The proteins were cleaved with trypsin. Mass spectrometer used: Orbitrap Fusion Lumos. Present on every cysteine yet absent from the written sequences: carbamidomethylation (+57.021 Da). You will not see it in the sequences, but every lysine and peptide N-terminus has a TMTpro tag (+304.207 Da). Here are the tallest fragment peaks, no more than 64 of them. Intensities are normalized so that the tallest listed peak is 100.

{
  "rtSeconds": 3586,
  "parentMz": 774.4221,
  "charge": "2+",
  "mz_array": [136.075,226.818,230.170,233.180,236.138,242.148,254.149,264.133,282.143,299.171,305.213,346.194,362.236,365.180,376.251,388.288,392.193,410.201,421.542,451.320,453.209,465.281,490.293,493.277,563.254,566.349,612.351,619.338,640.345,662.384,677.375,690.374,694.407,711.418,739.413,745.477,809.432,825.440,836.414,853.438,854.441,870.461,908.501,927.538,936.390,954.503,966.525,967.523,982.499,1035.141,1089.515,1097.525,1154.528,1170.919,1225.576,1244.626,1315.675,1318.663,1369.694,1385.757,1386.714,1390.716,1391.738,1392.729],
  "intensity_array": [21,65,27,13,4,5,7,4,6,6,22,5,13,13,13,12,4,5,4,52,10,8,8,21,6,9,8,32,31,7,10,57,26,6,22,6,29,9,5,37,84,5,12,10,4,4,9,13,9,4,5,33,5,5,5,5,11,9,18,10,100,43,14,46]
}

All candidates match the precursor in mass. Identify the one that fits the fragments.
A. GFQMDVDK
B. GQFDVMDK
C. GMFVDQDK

Candidate C: GMFVDQDK. The matched b and y ions number 5 for A, 6 for B and 12 for C.

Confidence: 99%
Explained peaks: y1 = 451.320 | y2 = 566.349 | y3 = 694.407 | y4 = 809.432 | y5 = 908.501 | b1 = 362.236 | b2 = 493.277 | b3 = 640.345 | b4 = 739.413 | b5 = 854.441 | b6 = 982.499 | b7 = 1097.525 | y3-NH3 = 677.375 | a2 = 465.281 | a3 = 612.351 | a4 = 711.418 | a6 = 954.503 | whole tag = 305.213